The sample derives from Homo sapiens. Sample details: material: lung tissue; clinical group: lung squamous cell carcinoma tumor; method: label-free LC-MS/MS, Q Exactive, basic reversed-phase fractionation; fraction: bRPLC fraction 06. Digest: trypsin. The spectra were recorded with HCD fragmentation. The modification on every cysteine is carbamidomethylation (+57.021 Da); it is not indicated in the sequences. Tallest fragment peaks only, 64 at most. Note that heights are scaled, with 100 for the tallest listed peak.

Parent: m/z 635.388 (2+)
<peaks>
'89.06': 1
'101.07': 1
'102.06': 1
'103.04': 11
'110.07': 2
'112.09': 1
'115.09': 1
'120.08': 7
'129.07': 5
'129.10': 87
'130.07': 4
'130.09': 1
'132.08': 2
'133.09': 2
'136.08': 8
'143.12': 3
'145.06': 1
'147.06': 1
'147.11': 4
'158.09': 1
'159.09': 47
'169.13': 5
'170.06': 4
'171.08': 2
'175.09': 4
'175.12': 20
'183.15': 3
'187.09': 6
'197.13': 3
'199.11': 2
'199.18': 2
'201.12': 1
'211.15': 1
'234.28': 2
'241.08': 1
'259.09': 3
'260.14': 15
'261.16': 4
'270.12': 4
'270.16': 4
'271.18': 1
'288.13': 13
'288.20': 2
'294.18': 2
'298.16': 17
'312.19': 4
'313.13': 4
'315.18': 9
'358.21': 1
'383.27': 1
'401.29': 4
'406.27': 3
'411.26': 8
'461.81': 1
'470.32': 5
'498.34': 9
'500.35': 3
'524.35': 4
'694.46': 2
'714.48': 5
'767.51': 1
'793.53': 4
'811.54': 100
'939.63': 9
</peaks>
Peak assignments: 112.09 immonium R-NH3, 145.06 b1, 158.09 y1-NH3, 159.09 immonium W, 175.12 y1, 199.11 PT internal, 271.18 y2-NH3, 288.20 y2, 294.18 PTL-H2O internal, 312.19 PTL internal, 313.13 b2-H2O, 315.18 WK internal, 401.29 y3, 406.27 y7++, 411.26 PTLV internal, 461.81 y8-NH3++, 470.32 y8++, 500.35 y4, 524.35 PTLVI internal, 714.48 y6, 793.53 y7-H2O, 811.54 y7, 939.63 y8
Best candidate: [Carbamyl]-TWKPTLVILR
Confidence: 99%
Modifications: carbamylation on the N-terminus; Elemental formula: C60H100N16O14; Backbone bonds with an ion: 8 of 9; From protein: Actin-related protein 2/3 complex subunit 1B (ARPC1B, O15143); Protein's organism: Homo sapiens; Residues the ladder does not order: T5-L6